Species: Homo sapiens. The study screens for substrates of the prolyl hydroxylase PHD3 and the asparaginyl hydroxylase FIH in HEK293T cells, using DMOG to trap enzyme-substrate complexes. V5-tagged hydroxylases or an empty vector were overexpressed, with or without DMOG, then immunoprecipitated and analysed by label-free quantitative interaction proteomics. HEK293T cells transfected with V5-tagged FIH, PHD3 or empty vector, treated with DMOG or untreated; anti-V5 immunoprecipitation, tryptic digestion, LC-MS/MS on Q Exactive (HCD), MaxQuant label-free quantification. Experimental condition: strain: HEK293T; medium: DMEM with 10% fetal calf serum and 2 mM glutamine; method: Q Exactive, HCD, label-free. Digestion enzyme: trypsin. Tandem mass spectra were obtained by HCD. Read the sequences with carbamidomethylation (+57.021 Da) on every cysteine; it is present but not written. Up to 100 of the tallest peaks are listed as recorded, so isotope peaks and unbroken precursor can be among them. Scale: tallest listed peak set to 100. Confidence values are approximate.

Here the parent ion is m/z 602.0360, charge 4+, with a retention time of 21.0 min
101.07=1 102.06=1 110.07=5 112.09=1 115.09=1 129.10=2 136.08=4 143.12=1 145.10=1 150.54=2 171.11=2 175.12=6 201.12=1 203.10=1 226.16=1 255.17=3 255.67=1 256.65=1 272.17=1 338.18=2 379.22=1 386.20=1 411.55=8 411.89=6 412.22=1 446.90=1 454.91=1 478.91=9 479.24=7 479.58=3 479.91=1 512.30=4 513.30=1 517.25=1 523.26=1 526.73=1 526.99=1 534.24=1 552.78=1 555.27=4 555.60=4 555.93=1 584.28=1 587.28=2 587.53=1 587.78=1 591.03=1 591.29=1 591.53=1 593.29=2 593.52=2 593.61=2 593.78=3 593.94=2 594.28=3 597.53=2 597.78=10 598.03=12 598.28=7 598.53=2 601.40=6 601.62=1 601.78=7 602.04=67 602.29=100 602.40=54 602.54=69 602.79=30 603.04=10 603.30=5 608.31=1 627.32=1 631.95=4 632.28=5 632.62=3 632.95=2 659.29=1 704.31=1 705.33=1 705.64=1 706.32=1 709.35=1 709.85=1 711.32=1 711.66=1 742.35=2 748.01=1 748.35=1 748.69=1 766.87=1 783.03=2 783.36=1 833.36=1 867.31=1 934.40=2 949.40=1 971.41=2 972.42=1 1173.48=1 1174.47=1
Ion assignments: 175.12 (y1 +R), 512.30 (y4 +THV), 256.65 (y4²⁺), 627.32 (y5 +D), 742.35 (y6 +D), 971.41 (y8 +ND), 1173.48 (y10 +SD), 255.17 (b4²⁺), 411.55 (b10³⁺), 478.91 (b12³⁺ +SD), 555.27 (b14³⁺ +ND), 593.61 (b15³⁺ +D), 631.95 (b16³⁺ +D), 711.32 (b18³⁺ +TH), 608.31 (b10-NH3²⁺), 709.35 (b12-NH3²⁺), 597.53 (precursor-H2O⁴⁺), 597.78 (precursor-NH3⁴⁺), 602.04 (precursor⁴⁺), 338.18 (int THV), 102.06 (Imm-E), 110.07 (Imm-H), 112.09 (Imm-R-NH3), 255.67 (b4²⁺+i), 411.89 (b10³⁺+i), 412.22 (b10³⁺+2i), 479.24 (b12³⁺+i), 479.58 (b12³⁺+2i), 479.91 (b12³⁺+3i), 513.30 (y4+i), 555.60 (b14³⁺+i), 555.93 (b14³⁺+2i), 593.94 (b15³⁺+i), 594.28 (b15³⁺+2i), 598.03 (precursor-NH3⁴⁺+i), 598.28 (precursor-NH3⁴⁺+2i), 598.53 (precursor-NH3⁴⁺+3i), 602.29 (precursor⁴⁺+i), 602.54 (precursor⁴⁺+2i), 602.79 (precursor⁴⁺+3i), 632.28 (b16³⁺+i), 632.62 (b16³⁺+2i), 632.95 (b16³⁺+3i), 709.85 (b12-NH3²⁺+i), 711.66 (b18³⁺+i), 972.42 (y8+i)
Proposed peptide: RVPRPPEREDSDNDDDTHVR, 99%
Modifications: none; Elemental formula: C96H153N35O38; From protein: Insulin receptor substrate 4 (IRS4, O14654); Protein's organism: Homo sapiens; Measured neutral mass: 2404.115 Da